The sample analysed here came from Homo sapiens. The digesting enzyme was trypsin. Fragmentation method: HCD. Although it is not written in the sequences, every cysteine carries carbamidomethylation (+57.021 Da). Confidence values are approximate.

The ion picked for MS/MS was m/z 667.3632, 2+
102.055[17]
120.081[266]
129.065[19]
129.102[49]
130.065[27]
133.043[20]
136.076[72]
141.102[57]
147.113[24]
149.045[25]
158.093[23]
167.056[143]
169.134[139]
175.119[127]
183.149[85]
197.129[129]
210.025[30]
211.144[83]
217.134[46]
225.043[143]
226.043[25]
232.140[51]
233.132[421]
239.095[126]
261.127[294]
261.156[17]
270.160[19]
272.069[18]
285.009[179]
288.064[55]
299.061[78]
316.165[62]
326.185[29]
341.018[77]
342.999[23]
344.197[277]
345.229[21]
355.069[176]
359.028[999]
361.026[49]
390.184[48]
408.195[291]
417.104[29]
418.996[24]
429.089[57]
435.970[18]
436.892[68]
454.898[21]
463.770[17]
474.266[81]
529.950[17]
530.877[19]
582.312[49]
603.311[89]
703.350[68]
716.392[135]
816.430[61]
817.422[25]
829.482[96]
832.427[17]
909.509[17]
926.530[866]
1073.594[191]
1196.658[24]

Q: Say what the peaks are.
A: 175.119: y1 +R | 232.140: y2 +G | 345.229: y3 +L | 474.266: y4 +E | 603.311: y5 +E | 716.392: y6 +L | 829.482: y7 +L | 926.530: y8 +P | 463.770: y8^2+ | 1073.594: y9 +F | 261.127: b2 +M(+15.99)L | 408.195: b3 +F | 158.093: y1-NH3 | 909.509: y8-NH3 | 197.129: b2-CH4SO | 344.197: b3-CH4SO | 390.184: b3-H2O | 233.132: a2 | 183.149: internal PL-CO | 211.144: internal PL | 582.312: internal PLLEE | 102.055: imm E | 120.081: imm F

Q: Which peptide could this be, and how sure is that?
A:
- M(+15.99)LFPLLEELGR | 99%

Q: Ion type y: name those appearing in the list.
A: y1, y2, y3, y4, y5, y6, y7, y8 and y9.